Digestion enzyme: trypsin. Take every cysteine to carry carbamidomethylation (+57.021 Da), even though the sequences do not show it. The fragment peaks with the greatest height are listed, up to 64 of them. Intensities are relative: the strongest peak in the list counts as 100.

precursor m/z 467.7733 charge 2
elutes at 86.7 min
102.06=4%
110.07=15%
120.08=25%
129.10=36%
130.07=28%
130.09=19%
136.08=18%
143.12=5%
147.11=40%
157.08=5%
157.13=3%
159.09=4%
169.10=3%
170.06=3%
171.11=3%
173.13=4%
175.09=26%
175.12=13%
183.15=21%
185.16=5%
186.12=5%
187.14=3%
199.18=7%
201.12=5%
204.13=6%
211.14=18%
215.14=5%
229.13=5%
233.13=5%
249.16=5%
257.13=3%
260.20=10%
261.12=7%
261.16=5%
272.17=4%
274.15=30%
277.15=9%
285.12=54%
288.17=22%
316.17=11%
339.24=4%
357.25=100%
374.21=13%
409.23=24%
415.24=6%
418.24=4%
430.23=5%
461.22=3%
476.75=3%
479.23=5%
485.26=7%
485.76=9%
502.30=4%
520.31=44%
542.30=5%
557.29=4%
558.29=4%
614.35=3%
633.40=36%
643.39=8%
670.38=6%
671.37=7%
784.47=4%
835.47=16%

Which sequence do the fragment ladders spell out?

The 2+ precursor at m/z 467.7733 corresponds to a neutral mass of 933.532 Da.

y fragments, read from the C-terminus, starting with one water and one proton (19.018):
y1 147.11: +128.09 = K
y2 260.20: +113.09 = L/I
y3 357.25: +97.05 = P
y4 520.31: +163.06 = Y
y5 633.40: +113.09 = L/I
y? 835.47: +202.07 = tentatively A + M, or D + S, order unknown
Delta (MH+ - last y): 99.07 = V

The steps fix V(202.07 Da)LYPLK, where a mass stands for residues that they leave open. L = Leu or Ile.

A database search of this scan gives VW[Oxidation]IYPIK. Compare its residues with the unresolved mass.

Gap 202.07 -> W[Oxidation] (202.074)
Calculated mass 933.532 Da; observed 933.532 Da.

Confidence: probable
Marked peaks:
y(1)-H2O+ 129.10
y(1)-NH3+ 130.09
imm Y 136.08
y(1)+ 147.11
imm W 159.09
y(2)+ 260.20
a(2)+ 274.15
y(3)-H2O+ 339.24
y(3)+ 357.25
internal-IYP 374.21
b(3)+ 415.24
y(6)++ 418.24
internal-W[Oxidation]IY 479.23
y(4)-H2O+ 502.30
y(4)+ 520.31
y(5)+ 633.40
y(6)+ 835.47